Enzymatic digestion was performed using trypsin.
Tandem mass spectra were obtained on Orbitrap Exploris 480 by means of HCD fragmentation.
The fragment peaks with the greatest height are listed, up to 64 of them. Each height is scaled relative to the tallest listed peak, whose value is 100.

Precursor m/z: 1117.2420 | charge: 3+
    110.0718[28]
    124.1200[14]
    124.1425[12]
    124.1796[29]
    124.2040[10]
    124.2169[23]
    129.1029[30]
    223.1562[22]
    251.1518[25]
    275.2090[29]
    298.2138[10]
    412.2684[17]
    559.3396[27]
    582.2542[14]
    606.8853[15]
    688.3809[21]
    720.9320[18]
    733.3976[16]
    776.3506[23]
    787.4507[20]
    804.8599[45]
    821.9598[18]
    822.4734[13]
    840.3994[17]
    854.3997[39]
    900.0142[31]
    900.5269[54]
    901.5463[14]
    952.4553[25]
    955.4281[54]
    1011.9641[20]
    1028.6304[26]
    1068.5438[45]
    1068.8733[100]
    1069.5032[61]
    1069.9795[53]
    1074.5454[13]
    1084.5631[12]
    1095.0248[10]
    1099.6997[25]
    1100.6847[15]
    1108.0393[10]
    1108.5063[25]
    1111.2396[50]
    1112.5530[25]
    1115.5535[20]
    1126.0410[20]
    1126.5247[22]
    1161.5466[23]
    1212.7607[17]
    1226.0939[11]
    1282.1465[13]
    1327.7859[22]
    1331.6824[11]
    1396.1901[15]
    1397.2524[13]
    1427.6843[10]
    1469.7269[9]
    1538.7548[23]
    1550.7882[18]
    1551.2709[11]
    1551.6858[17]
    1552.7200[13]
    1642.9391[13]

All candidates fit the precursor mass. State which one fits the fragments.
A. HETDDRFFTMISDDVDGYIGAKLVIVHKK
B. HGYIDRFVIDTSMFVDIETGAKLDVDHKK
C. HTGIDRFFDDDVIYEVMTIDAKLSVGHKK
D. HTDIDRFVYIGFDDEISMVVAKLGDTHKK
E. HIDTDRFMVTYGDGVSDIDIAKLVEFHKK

Which one? E, HIDTDRFMVTYGDGVSDIDIAKLVEFHKK. Matched fragment ions of the b and y series: 3 for A, 3 for B, 3 for C, 4 for D and 28 for E.

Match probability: 99%
Assignments: b19++ at 1069.5032, y7+ at 900.5269, b17++ at 955.4281, p-H2O+++ at 1111.2396, b14++ at 804.8599, b15++ at 854.3997, y16++ at 900.0142, y1-H2O+ at 129.1029, y2+ at 275.2090, imm(H) at 110.0718, y4+ at 559.3396, y8+ at 1028.6304, b2+ at 251.1518, b13++ at 776.3506, b21++ at 1161.5466, y11+ at 1327.7859, a2+ at 223.1562, y5+ at 688.3809, y6+ at 787.4507, b9+ at 1115.5535, b18++ at 1011.9641, b20++ at 1126.0410, y12++ at 720.9320, y14++ at 821.9598, b13+ at 1551.6858, y3+ at 412.2684, y10+ at 1212.7607, b25++ at 1396.1901, y10++ at 606.8853, b5+ at 582.2542, y14+ at 1642.9391, b23++ at 1282.1465, b24++ at 1331.6824, b26++ at 1469.7269